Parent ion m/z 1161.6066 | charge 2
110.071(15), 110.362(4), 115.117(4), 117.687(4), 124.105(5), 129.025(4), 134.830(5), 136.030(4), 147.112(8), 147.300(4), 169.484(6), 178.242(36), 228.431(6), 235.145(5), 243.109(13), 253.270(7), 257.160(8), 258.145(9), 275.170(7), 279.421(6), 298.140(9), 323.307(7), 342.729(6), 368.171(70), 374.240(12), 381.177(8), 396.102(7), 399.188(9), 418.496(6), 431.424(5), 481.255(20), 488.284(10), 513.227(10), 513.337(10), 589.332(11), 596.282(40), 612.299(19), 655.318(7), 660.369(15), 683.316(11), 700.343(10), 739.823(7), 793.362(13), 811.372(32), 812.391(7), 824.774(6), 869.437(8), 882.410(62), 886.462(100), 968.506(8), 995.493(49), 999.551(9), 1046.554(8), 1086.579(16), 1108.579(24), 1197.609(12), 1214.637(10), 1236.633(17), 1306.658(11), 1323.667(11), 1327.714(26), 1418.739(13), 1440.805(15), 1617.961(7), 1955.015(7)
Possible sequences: {"(+26)-FGHLDSQALLQSLPEATNVQK": "90%"}
PTMs: an acetaldehyde adduct on the N-terminus | Calculated monoisotopic mass: 2321.2016 Da | Error: -1.3 ppm | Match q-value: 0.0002 | Measured neutral mass: 2321.199 Da | Residues the ladder does not order: F1-G2, P14-E15
Labelled peaks: 110.071 is imm H | 147.112 is y1 | 257.160 is y2-H2O | 258.145 is y2-NH3 | 275.170 is y2 | 298.140 is int PEA | 368.171 is b3 | 374.240 is y3 | 399.188 is int PEAT | 481.255 is b4 | 488.284 is y4 | 513.227 is int PEATN | 589.332 is y5 | 596.282 is b5 | 612.299 is int PEATNV | 655.318 is a6 | 660.369 is y6 | 683.316 is b6 | 793.362 is b7-H2O | 811.372 is b7 | 869.437 is y8-NH3 | 882.410 is b8 | 886.462 is y8 | 995.493 is b9 | 999.551 is y9 | 1046.554 is y19++ | 1086.579 is y10 | 1108.579 is b10 | 1197.609 is y11-NH3 | 1214.637 is y11 | 1236.633 is b11 | 1323.667 is b12 | 1327.714 is y12 | 1418.739 is b13-H2O | 1440.805 is y13

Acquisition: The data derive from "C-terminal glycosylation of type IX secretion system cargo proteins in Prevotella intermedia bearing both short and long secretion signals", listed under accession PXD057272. Derived from Prevotella intermedia ATCC 25611 = DSM 20706. The sample: strain: ATCC 25611; medium: brain-heart infusion and tryptic soy broth with hemin, vitamin K and cysteine; time: 24 h growth. Digestion protease: trypsin. The measurements used Orbitrap Fusion Lumos as the mass spectrometer and HCD for fragmentation.